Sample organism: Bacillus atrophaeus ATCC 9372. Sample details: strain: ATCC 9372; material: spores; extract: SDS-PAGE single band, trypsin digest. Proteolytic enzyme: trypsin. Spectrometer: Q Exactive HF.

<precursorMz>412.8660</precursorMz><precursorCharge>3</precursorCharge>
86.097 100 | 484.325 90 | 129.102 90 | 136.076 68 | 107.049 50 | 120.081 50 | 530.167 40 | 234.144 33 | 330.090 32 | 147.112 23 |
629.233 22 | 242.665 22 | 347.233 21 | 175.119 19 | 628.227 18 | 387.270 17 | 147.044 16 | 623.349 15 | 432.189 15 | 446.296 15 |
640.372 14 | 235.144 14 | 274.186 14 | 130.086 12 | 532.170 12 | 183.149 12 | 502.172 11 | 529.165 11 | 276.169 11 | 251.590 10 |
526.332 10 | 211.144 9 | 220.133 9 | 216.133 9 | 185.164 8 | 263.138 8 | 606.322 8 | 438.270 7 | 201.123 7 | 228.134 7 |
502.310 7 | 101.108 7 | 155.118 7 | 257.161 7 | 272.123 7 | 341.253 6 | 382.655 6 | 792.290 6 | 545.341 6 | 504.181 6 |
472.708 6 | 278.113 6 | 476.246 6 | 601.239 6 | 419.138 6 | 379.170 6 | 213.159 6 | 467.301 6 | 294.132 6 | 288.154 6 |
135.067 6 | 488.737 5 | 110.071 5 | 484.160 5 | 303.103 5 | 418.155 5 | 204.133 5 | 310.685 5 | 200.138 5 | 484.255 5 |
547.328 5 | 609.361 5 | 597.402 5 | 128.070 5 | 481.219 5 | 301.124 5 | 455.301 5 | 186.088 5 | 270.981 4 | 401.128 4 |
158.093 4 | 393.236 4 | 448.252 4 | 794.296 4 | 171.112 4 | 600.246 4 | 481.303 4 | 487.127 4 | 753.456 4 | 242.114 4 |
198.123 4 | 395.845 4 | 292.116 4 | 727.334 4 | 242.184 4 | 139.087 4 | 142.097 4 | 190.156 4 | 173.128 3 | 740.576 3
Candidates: {"FKAEVYVLSK and an iron(III) ion in place of three protons (+52.911 Da), position not fixed by the fragments": "more likely than not, 75%"}
Peaks accounted for:
  86.097 L/I immonium
  129.102 y1-H2O
  136.076 Y immonium
  120.081 F immonium
  234.144 y2
  147.112 y1
  628.227 b5
  446.296 y4
  130.086 y1-NH3
  529.165 b4
  276.169 b2
  216.133 y2-H2O
  101.108 K immonium
  609.361 y5